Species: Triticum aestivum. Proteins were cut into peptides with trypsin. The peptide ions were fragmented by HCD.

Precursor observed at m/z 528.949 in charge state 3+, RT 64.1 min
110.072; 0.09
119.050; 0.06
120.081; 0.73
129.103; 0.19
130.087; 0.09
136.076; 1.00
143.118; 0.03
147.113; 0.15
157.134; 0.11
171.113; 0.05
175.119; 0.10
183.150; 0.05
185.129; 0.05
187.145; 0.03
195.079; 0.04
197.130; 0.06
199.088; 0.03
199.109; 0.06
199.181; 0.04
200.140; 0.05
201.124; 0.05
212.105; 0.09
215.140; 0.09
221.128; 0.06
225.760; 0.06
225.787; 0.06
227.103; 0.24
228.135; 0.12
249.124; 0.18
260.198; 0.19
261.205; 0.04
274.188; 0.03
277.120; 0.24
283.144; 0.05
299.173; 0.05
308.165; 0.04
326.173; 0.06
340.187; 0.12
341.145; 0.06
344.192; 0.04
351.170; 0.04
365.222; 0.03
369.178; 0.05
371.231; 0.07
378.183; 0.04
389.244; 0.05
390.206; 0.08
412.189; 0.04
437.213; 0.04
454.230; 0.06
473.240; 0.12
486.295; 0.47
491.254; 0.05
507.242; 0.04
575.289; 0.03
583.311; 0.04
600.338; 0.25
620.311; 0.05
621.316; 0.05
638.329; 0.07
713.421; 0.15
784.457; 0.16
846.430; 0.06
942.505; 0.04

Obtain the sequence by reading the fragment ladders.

Neutral mass 1583.825 Da (precursor m/z 528.949, 3+).

We read the y series from the C-terminus, starting from water plus a proton (19.018):
y1 147.113: +128.095 = K
y2 260.198: +113.085 = L/I
y3 389.244: +129.046 = E
y4 486.295: +97.051 = P
y5 600.338: +114.043 = N
y6 713.421: +113.083 = L/I
y7 784.457: +71.036 = A
End of the y ladder to MH+: 800.38 = a gap that this step does not resolve

b-ion series, N-terminus onward, starting at 1.007 (a proton):
b2 277.120: +276.113 = a gap that fits E + F (order open)
b3 390.206: +113.086 = L/I
b4 491.254: +101.048 = T
b5 638.329: +147.075 = F

Joining the ladders at b 638.329 and y 784.457: 163.05 = Y

Reading, N- to C-terminus: <276.113>LTFYALNPELK (unresolved stretches are given as masses). Leu and Ile weigh the same, so both are written L.

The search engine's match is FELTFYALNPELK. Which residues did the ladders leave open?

FE accounts for the 276.113 gap (calc. 276.111).
Whole peptide: calculated 1583.824 Da, measured 1583.825.

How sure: 99%
Annotation: 136.076 immonium Y, 120.081 immonium F, 486.295 y4, 600.338 y5, 227.103 internal-PE, 277.120 b2, 260.198 y2, 129.103 y1-H2O, 249.124 a2, 784.457 y7, 713.421 y6, 147.113 y1, 473.240 b4-H2O, 340.187 internal-PEL, 228.135 internal-LN, 157.134 internal-AL-CO, 215.140 internal-LT, 130.087 y1-NH3, 212.105 internal-NP, 390.206 b3, 371.231 y3-H2O, 638.329 b5, 199.109 internal-PE-CO, 341.145 internal-NPE, 197.130 internal-LT-H2O, 454.230 internal-LNPE, 491.254 b4, 299.173 internal-ALN, 389.244 y3, 185.129 internal-AL, 620.311 b5-H2O, 200.140 internal-LN-CO, 583.311 y5-NH3, 412.189 internal-TFY, 187.145 internal-LT-CO